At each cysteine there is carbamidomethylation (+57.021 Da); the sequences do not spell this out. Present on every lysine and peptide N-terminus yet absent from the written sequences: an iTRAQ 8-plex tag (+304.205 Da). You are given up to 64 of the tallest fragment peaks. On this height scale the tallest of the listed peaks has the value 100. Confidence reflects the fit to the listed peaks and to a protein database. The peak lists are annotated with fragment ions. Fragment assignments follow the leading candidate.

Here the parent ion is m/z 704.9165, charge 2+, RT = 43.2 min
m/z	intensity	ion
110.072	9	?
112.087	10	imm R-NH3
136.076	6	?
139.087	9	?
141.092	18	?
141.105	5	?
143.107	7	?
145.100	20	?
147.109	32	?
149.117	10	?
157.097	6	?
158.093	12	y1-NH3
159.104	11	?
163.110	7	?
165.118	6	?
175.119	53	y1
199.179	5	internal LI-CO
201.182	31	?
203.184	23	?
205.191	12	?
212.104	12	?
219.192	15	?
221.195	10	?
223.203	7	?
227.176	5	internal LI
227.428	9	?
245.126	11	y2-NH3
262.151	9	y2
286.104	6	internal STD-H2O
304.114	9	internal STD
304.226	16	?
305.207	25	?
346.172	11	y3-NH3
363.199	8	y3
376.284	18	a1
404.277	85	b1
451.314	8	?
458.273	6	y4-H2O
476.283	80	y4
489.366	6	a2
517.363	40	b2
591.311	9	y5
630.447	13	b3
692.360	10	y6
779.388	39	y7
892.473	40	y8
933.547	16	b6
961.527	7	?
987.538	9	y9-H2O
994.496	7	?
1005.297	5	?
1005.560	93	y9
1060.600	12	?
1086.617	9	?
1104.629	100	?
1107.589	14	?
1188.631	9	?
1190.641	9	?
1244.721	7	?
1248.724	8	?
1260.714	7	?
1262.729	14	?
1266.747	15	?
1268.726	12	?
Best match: VLISTDLTSR
How sure: 0.99
Modifications: only the fixed ones
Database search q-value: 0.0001
Neutral mass: 1407.818 Da
Order taken from the database: none

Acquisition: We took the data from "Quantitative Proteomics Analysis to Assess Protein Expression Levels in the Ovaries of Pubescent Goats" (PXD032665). This one is from Capra hircus. Sample conditions: strain: Anhui white goat; material: ovary; itraq mix: prepubertal and pubertal ovaries. Digest: trypsin. Instrument | Q Exactive HF.